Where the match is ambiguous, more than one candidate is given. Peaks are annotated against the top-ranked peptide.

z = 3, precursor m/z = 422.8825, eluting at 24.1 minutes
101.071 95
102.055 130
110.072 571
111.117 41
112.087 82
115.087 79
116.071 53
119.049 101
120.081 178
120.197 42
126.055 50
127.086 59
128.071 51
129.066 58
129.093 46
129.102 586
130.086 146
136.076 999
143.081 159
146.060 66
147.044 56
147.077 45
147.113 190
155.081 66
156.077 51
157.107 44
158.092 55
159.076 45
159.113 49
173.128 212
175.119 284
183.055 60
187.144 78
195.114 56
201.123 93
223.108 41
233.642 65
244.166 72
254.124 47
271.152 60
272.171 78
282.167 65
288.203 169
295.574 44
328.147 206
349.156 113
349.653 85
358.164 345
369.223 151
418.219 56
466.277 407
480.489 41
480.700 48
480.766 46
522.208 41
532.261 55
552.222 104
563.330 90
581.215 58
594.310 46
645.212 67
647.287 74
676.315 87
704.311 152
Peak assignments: y1 at 175.119 | y2 at 272.171 | y3 at 369.223 | y4 at 466.277 | y4²⁺ at 233.642 | y5 at 563.330 | y5²⁺ at 282.167 | b2 at 271.152 | b3 at 418.219 | b4 at 532.261 | b5 at 647.287 | b6 at 704.311 | y1-H2O at 157.107 | y1-NH3 at 158.092 | b2-NH3 at 254.124 | a6 at 676.315 | Imm-R-NH3 at 112.087 | Imm-F at 120.081
Best hit: RNFNN[Deamidated]GPPPPR
ID confidence: 0.90
Mods: deamidation on N5 | Calculated mass: 1265.6265 Da | Precursor error: -0.7 ppm | Intensity explained: 26% | Species: Drosophila melanogaster | Neutral mass: 1265.626 Da

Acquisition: Species sampled: Drosophila melanogaster. Enzyme: trypsin. Note that the data were acquired on Q Exactive with HCD fragmentation.